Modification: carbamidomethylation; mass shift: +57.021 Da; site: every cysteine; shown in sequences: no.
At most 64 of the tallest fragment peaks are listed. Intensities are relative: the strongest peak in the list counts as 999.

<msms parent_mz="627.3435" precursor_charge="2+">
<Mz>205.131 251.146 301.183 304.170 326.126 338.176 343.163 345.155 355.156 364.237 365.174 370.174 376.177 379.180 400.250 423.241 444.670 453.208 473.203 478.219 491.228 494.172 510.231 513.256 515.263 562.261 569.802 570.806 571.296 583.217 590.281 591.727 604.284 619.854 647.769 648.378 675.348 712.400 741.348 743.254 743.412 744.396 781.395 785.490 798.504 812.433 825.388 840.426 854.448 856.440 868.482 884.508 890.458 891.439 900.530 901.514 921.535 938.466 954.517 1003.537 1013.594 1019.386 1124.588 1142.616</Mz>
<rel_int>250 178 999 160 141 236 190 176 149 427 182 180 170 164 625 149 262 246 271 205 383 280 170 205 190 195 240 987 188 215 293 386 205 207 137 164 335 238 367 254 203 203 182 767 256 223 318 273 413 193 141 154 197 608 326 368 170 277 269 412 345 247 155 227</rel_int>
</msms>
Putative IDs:
#1 IHLFDIDVPGK [99%]
Molecular formula: C59H92N14O16 | Theoretical neutral mass: 1252.6816 Da | Cleavages seen: 5 of 10 | From protein: Omega-amidase NIT2 (Nit2, Q9JHW2) | Position in protein: 113-123 | Species: Mus musculus | Neutral mass: 1252.672 Da | Stretches of unproven order: F4-D7, P9-K11
Explained peaks: 301.18 is y3, 400.25 is y4, 890.46 is y8, 1003.54 is y9, 570.81 is y10++, 251.15 is b2, 364.24 is b3, 854.45 is b7

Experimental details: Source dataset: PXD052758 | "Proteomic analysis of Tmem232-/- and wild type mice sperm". The sample was sourced from Mus musculus. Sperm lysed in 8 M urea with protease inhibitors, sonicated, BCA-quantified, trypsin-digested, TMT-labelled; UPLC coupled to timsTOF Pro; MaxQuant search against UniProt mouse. Recorded for this sample: material: sperm from caudal epididymis; time: 8 weeks old; multiplexed genotypes: Tmem232 knockout and wild type. Protease used: trypsin. The measurements were made on timsTOF Pro. Fragments with a clear isotope pattern were recalculated as singly charged ions.